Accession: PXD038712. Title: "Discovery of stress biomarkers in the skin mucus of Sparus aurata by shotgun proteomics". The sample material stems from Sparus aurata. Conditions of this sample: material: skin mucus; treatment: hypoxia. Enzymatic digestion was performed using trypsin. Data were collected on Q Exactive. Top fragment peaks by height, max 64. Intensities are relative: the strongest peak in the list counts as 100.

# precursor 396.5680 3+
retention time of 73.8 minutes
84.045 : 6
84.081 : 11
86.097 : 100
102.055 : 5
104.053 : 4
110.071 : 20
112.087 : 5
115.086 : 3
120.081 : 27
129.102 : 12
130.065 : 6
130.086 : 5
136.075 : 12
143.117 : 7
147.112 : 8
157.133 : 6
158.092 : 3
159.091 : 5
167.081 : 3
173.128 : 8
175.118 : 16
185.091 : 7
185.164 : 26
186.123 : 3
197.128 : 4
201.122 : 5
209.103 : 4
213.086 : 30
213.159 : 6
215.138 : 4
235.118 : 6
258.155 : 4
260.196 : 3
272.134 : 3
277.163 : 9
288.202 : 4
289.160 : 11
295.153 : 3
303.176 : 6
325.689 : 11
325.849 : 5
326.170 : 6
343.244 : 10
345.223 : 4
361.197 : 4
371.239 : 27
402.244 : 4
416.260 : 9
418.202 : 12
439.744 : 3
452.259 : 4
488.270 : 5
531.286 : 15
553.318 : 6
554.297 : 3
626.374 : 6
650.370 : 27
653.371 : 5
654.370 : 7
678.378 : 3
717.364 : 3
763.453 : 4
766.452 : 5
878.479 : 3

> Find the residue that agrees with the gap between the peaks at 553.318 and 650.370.
The separation is 97.052, consistent with proline (P) at residue mass 97.053.

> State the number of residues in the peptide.
The peptide has 11 residues.

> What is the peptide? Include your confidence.
* VLPDLPHAGLR	0.99

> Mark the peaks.
86.097 imm(L/I), 213.086 int(PD), 650.370 y6, 185.164 a2, 110.071 imm(H), 175.118 y1, 325.689 y6(2+), 416.260 y4, 277.163 y5(2+), 185.091 int(PD-CO), 326.170 int(LPD), 213.159 b2, 553.318 y5, 235.118 int(PH), 325.849 y9(3+), 488.270 y9(2+), 112.087 imm(R-NH3), 288.202 y2, 345.223 y3, 763.453 y7, 209.103 int(HA), 878.479 y8, 158.092 y1-NH3, 439.744 y8(2+)
Probably co-isolated: RTIPWLENR (3+), giving 258.155 b2, 289.160 y2, 371.239 b3, 418.202 y3, 531.286 y4, 654.370 b5, 717.364 y5